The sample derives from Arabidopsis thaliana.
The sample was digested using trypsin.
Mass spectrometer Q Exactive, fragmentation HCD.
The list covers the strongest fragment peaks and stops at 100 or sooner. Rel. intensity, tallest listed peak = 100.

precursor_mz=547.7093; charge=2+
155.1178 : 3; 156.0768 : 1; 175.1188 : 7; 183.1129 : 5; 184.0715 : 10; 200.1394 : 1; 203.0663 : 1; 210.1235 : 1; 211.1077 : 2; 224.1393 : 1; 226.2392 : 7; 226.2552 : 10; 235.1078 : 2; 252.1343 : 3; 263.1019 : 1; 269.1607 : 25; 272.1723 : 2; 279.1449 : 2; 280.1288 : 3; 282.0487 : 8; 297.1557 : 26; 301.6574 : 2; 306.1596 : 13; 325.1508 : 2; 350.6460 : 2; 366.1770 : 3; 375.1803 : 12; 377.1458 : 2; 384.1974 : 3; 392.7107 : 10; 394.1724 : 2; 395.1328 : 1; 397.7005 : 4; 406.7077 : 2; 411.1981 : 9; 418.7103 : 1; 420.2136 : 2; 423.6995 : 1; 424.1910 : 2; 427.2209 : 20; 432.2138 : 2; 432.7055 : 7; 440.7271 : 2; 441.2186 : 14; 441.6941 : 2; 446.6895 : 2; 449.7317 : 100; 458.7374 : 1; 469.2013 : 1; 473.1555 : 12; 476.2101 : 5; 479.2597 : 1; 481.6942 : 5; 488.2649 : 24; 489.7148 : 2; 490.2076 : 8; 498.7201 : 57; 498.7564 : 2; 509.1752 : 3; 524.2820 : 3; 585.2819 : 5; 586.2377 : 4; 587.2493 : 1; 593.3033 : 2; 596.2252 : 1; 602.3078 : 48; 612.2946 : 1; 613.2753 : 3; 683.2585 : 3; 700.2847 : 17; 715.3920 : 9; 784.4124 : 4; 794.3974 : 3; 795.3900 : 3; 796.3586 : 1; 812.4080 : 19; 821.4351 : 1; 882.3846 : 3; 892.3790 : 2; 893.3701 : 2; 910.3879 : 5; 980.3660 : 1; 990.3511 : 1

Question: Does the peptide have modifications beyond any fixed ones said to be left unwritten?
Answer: Affirmative: phosphorylation on S2 and phosphorylation on S6.

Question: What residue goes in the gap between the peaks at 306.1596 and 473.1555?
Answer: That is a gap of 166.9959, so it matches serine (S) with phosphorylation (residue mass 166.9984).

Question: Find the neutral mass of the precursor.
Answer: 1093.404 Da = 2 × (m/z − 1.00728).

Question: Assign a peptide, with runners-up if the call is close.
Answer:
1) NS[+79.9663]LNIS[+79.9663]MR: 99%

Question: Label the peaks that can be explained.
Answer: 175.1188 -> y1; 184.0715 -> b2-H3PO4; 282.0487 -> b2; 297.1557 -> b3-H3PO4; 301.6574 -> y5-H3PO4++; 306.1596 -> y2; 350.6460 -> y5++; 375.1803 -> y3-H3PO4; 395.1328 -> b3; 411.1981 -> b4-H3PO4; 441.6941 -> y7-H3PO4++; 473.1555 -> y3; 488.2649 -> y4-H3PO4; 498.7201 -> precursor-H3PO4++; 509.1752 -> b4; 524.2820 -> b5-H3PO4; 586.2377 -> y4; 602.3078 -> y5-H3PO4; 683.2585 -> y5-NH3; 700.2847 -> y5; 715.3920 -> y6-H3PO4; 882.3846 -> y7-H3PO4; 980.3660 -> y7

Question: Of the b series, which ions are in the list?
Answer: b2, b3 and b4.

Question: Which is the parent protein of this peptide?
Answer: Calcium-dependent protein kinase 5 (CPK5, Q38871), residues 547 to 554; number of other genes with the same peptide: 5.

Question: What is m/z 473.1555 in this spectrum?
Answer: What appears at m/z 473.1555 is y3, namely the last 3 residues (SMR), charge 1+.

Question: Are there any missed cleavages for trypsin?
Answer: None present.